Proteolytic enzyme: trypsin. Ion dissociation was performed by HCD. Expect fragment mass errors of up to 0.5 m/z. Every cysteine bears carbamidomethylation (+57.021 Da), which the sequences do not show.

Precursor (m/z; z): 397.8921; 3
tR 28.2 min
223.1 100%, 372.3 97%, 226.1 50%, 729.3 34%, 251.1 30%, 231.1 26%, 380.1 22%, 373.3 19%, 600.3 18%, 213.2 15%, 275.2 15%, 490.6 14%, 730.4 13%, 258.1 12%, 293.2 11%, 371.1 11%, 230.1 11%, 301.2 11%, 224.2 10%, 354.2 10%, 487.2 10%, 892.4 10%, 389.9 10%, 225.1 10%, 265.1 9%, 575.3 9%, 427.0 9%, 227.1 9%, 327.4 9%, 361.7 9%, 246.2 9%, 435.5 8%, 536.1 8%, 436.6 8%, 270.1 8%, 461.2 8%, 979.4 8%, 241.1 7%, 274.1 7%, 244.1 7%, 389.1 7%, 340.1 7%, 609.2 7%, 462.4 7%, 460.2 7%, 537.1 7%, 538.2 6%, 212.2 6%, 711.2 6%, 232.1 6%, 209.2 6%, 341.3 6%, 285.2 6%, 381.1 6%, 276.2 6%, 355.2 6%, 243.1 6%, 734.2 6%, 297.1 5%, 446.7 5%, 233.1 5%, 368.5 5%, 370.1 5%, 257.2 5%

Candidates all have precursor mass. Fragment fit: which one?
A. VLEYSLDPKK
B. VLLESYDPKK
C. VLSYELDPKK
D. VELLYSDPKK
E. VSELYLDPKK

C

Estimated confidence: 99%
Annotation: 275.2 is y2 | 372.3 is y3 | 487.2 is y4 | 600.3 is y5 | 729.3 is y6 | 892.4 is y7 | 446.7 is y7 2+ | 490.6 is y8 2+ | 327.4 is y8 3+ | 213.2 is b2 | 257.2 is y2-H2O | 258.1 is y2-NH3 | 354.2 is y3-H2O | 373.3 is y3 13C | 730.4 is y6 13C